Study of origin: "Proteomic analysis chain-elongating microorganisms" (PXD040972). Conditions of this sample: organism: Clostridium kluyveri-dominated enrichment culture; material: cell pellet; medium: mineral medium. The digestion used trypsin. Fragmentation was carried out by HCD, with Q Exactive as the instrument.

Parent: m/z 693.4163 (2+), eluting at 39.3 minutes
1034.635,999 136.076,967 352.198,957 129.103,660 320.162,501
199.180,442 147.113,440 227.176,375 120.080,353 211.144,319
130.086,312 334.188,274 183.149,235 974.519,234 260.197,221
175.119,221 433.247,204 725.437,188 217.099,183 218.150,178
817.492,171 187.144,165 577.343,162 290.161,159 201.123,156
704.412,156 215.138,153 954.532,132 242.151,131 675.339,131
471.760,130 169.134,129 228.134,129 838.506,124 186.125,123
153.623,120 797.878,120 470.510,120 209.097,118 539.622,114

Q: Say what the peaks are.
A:
m/z 147.113: y_1
m/z 218.150: y_2
m/z 838.506: y_8
m/z 1034.635: y_10
m/z 215.138: b_2
m/z 352.198: b_3
m/z 471.760: b_9++
m/z 129.103: y_1-H2O
m/z 130.086: y_1-NH3
m/z 201.123: y_2-NH3
m/z 577.343: y_11-H2O++
m/z 334.188: b_3-H2O
m/z 187.144: a_2

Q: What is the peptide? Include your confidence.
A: TLHPVIHSGILAK 99%

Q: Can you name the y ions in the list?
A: y1, y2, y8 and y10.

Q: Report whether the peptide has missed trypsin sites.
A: The peptide contains none.